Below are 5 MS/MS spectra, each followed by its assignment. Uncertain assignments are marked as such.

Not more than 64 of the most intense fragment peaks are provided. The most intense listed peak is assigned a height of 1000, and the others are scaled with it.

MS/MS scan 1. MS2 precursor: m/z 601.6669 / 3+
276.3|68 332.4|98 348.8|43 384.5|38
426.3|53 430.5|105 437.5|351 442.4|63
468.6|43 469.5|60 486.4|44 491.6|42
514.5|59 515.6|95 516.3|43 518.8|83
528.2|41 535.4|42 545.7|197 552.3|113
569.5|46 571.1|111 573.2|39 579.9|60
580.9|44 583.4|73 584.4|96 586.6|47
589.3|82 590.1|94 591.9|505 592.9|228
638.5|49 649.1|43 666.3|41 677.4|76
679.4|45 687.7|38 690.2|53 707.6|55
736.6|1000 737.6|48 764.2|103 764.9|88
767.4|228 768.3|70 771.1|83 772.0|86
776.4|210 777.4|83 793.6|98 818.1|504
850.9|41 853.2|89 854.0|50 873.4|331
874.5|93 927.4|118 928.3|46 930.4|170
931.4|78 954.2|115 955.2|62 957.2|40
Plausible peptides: no peptide assigned

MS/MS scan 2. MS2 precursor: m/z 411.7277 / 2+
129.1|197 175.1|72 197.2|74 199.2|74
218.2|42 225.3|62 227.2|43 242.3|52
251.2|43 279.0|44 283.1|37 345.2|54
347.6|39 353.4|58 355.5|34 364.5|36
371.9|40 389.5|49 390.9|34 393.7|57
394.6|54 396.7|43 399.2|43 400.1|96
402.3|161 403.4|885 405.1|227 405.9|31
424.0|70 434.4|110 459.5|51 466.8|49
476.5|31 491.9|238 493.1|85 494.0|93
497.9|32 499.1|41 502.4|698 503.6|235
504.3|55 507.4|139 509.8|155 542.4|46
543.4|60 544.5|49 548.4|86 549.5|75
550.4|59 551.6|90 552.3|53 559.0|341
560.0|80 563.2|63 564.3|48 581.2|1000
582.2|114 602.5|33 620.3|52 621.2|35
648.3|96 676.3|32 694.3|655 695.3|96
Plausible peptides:
1. KIFSGDR, probability 80%
Annotated peaks: 175.1 -> y1, 225.3 -> b2-NH3, 242.3 -> b2, 434.4 -> y4, 563.2 -> y5-H2O, 581.2 -> y5, 582.2 -> y5 isotope, 648.3 -> b6, 676.3 -> y6-H2O, 694.3 -> y6, 695.3 -> y6 isotope

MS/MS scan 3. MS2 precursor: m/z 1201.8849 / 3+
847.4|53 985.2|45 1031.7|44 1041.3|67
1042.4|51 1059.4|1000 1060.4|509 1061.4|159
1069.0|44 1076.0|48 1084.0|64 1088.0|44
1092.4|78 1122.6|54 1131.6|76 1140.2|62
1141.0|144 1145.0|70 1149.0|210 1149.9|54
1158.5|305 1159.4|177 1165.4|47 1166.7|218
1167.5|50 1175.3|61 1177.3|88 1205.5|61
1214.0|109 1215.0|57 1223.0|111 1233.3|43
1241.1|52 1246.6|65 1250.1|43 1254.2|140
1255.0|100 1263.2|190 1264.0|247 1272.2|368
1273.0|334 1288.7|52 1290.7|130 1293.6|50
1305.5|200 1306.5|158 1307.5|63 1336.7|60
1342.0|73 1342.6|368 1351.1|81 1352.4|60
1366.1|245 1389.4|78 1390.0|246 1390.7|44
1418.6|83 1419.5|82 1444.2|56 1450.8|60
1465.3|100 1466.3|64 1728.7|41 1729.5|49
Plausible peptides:
1. ATDRDC[Methylthio]DTQNGNNLLTEDYLFVPDGITSENVK, probability 90%
Annotated peaks: 847.4 -> y8, 1041.3 -> y10-H2O, 1059.4 -> y10, 1060.4 -> y10 isotope, 1141.0 -> b20-H2O++, 1158.5 -> y11, 1159.4 -> y11 isotope, 1264.0 -> b22-H2O++, 1305.5 -> y12, 1306.5 -> y12 isotope, 1418.6 -> y13, 1419.5 -> y13 isotope

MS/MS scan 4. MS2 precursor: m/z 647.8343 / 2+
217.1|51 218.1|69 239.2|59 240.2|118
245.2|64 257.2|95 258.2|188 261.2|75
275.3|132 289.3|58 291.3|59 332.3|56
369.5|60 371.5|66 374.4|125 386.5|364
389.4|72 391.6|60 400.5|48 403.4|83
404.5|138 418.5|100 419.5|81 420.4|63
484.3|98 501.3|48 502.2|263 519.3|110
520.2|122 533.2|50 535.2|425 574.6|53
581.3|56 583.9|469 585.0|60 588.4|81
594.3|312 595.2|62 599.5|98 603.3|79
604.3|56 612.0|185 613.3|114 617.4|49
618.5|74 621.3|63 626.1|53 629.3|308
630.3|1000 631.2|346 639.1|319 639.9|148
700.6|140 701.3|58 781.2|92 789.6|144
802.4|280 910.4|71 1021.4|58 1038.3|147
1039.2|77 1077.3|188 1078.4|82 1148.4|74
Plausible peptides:
1. KKQEEAAYEAK, probability 80%
Annotated peaks: 218.1 -> y2, 239.2 -> b2-H2O, 240.2 -> b2-NH3, 257.2 -> b2, 291.3 -> y5++, 520.2 -> y9++, 581.3 -> y5, 583.9 -> y10++, 639.1 -> parent-H2O++, 781.2 -> y7, 910.4 -> y8, 1021.4 -> y9-NH3, 1038.3 -> y9, 1039.2 -> y9 isotope, 1077.3 -> b9, 1078.4 -> b9 isotope

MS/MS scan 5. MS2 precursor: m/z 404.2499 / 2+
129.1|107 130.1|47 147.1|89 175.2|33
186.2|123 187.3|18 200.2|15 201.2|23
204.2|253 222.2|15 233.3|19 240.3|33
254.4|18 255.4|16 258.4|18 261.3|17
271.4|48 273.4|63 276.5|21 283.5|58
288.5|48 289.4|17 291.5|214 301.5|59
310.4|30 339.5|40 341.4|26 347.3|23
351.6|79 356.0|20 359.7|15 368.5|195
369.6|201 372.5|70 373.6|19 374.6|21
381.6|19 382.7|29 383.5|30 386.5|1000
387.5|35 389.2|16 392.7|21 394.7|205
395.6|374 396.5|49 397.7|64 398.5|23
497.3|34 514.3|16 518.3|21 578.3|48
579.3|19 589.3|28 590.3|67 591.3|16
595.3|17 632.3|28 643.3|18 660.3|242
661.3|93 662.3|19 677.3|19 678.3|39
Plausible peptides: unidentified

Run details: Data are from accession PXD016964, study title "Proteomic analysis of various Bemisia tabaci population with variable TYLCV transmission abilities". The sample comes from Bemisia tabaci. Sample details: material: whole adult insects; medium: cotton seedlings. The enzyme used for digestion was trypsin. MS used: LTQ Orbitrap Velos. The fragment scans are low resolution (about ±0.5 m/z).